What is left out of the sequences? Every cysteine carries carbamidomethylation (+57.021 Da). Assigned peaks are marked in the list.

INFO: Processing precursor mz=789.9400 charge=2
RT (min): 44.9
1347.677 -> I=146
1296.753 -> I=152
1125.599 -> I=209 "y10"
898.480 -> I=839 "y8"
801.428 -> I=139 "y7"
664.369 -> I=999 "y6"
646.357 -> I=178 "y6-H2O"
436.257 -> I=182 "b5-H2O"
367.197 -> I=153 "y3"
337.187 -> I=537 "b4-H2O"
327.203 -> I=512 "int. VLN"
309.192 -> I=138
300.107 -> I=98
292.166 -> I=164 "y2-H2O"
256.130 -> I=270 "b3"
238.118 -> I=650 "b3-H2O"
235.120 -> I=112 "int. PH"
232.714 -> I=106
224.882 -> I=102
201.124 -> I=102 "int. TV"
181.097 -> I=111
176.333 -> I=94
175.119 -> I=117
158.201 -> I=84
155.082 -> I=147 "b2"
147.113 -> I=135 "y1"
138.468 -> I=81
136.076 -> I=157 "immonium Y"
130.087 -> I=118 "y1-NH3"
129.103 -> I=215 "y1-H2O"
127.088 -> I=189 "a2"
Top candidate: GPTVVLNPHPSLGYK
P(correct): 0.99
Cleavages seen: 8 of 14; Protein: Chromogranin-A (CHGA, P10645); Position in protein: 249-263; Species: Homo sapiens; Measured neutral mass: 1577.865 Da; Order not shown by the fragments: G1-P2, L6-N7, P10-L12, G13-Y14

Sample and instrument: This sample is of Homo sapiens origin. Note that fragmentation was by HCD.